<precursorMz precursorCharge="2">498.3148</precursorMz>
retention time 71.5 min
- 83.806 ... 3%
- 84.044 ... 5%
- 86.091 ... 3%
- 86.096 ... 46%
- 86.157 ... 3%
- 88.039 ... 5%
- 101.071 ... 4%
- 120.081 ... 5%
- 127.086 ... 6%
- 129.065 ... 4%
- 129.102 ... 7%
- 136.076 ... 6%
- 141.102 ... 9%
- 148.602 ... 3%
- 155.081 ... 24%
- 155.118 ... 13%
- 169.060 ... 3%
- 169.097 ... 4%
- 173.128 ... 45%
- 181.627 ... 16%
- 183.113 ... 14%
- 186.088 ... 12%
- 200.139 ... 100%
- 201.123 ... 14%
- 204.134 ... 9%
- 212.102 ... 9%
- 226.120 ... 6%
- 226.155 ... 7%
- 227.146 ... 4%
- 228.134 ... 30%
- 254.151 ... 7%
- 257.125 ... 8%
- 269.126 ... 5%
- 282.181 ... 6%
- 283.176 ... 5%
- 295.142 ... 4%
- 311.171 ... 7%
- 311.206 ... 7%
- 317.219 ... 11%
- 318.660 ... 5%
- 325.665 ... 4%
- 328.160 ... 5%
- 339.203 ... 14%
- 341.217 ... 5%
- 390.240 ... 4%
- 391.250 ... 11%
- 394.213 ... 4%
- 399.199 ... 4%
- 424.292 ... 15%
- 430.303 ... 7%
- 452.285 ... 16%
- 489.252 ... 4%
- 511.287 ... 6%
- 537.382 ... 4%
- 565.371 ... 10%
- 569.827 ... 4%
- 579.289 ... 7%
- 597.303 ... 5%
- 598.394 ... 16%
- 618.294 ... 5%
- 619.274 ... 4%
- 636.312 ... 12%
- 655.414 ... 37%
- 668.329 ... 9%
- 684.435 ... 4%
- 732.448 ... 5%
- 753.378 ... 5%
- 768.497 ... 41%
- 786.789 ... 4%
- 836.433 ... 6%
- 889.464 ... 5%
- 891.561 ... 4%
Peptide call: NIIGPALIGK, probability 0.99
Mods: none; Formula: C46H82N12O12; Calculated monoisotopic mass: 994.6175 Da; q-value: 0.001; Measured neutral mass: 994.615 Da; Specificity: one end was not made by the enzyme; Order taken from the database: N1-I2, P5-A6, G9-K10
Fragment ions:
y(2): 204.134
y(3): 317.219
y(4): 430.303
y(6): 598.394
y(7): 655.414
y(8): 768.497
b(2): 228.134
b(3): 341.217
y(1)-H2O: 129.102
a(2): 200.139
internal GPA: 226.120
internal PAL: 282.181
internal IGPA: 339.203
internal PALIG: 452.285
imm L/I: 86.096

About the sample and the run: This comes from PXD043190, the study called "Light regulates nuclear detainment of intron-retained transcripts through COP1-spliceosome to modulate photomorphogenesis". Organism(s): Arabidopsis thaliana. Sample details: genotype: DCS2 overexpression (YFP tag); treatment: immunoprecipitation bait DCS2 (YFP tag). The digestion used trypsin. Fragmentation: HCD; instrument: Orbitrap Fusion.